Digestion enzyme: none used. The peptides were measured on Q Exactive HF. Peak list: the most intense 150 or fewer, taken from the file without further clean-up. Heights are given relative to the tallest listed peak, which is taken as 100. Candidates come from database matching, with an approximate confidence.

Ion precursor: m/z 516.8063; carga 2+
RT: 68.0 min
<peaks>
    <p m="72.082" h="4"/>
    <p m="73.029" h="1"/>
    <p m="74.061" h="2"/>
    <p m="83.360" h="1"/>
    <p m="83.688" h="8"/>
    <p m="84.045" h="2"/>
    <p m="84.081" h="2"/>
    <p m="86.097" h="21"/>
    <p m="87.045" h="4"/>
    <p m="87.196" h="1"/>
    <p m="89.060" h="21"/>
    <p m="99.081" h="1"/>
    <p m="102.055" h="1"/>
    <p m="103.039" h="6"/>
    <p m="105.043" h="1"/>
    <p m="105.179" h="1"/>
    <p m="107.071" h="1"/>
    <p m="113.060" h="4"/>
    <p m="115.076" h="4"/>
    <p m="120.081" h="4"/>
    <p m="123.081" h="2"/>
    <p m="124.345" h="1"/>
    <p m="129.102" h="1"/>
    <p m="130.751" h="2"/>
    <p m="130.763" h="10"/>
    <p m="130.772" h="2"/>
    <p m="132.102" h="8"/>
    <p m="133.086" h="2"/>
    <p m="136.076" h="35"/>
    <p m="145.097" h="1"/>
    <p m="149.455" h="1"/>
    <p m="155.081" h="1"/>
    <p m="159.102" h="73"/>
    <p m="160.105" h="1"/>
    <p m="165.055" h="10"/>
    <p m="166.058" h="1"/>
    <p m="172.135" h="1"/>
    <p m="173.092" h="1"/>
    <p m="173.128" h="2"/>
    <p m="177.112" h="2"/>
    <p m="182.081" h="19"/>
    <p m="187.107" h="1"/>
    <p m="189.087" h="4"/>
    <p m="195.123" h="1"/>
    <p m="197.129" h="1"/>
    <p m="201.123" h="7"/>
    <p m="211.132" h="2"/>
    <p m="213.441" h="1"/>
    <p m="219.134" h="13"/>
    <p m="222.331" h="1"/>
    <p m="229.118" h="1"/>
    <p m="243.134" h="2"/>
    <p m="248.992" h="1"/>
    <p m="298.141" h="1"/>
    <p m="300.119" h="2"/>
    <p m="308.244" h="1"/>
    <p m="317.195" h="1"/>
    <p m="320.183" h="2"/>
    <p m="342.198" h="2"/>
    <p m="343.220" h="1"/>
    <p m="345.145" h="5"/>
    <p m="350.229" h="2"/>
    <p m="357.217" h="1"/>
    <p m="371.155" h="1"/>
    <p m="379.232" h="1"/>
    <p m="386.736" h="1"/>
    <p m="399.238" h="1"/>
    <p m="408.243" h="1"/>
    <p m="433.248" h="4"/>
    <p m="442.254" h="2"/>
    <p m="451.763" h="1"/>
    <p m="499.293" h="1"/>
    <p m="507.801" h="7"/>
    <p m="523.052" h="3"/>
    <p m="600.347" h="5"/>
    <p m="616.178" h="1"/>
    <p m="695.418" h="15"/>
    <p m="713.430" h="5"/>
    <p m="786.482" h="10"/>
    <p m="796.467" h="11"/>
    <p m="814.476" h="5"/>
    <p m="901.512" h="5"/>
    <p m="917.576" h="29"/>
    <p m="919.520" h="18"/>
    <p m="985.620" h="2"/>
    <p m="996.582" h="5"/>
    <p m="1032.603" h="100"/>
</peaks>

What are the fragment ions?
74.061 (immonium T); 84.081 (immonium K-NH3); 86.097 (immonium L/I); 132.102 (y1+); 201.123 (a2+); 219.134 (y2+); 229.118 (b2+); 320.183 (y3+); 357.217 (b6++); 442.254 (b8-H2O++); 507.801 (precursor-H2O++); 600.347 (b5+); 695.418 (b6-H2O+); 713.430 (b6+); 786.482 (y7-H2O+); 796.467 (b7-H2O+); 814.476 (b7+); 901.512 (b8+); 917.576 (y8+); 1032.603 (precursor+)

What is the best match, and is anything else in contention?
- DLRSKLTSL	confident, 99%

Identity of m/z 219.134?
The ion at m/z 219.134 is y2+, corresponding to the last 2 residues (SL), charge 1+.

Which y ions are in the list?
y1, y2, y3 and y8.